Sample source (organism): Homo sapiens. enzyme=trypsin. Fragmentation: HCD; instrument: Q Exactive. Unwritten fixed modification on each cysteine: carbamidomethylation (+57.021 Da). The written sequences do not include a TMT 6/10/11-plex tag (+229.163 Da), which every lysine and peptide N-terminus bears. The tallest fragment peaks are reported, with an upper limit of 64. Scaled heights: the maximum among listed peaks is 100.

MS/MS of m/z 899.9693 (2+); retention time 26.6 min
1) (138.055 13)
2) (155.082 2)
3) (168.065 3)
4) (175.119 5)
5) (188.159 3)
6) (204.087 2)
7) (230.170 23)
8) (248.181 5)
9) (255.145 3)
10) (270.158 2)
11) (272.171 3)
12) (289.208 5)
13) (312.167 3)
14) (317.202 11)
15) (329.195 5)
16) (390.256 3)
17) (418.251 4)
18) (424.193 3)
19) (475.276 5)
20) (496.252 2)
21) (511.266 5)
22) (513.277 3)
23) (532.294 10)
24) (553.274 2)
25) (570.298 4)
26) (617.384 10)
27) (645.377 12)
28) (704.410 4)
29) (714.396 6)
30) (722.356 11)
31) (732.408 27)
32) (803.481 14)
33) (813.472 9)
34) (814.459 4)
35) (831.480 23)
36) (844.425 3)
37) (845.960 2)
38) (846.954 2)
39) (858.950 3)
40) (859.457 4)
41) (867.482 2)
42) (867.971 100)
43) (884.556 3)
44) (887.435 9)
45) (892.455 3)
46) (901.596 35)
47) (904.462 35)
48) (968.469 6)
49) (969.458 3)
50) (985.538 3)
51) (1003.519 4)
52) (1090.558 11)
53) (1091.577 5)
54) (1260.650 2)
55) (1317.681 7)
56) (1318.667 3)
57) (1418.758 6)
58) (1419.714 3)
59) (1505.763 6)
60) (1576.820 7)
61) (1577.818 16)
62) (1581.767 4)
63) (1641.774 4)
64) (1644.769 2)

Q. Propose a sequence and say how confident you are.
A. STGGISVPGPM(+15.99)GPSGPR
Estimated probability: 98%
Also possible: none found

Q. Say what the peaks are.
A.
| m/z | ion |
|---|---|
| 175.119 | y1 |
| 230.170 | cleaved tag |
| 255.145 | y2-NH3 |
| 272.171 | y2 |
| 289.208 | a1 |
| 312.167 | y3-NH3 |
| 317.202 | b1 |
| 329.195 | y3 |
| 390.256 | a2 |
| 418.251 | b2 |
| 475.276 | b3 |
| 496.252 | y5-NH3 |
| 513.277 | y5 |
| 532.294 | b4 |
| 553.274 | y6-NH3 |
| 570.298 | y6 |
| 617.384 | a5 |
| 645.377 | b5 |
| 704.410 | a6 |
| 714.396 | b6-H2O |
| 732.408 | b6 |
| 803.481 | a7 |
| 813.472 | b7-H2O |
| 831.480 | b7 |
| 867.971 | p-CH4SO++ |
| 904.462 | y10-CH4SO |
| 968.469 | y10 |
| 985.538 | b9 |
| 1090.558 | y12-CH4SO |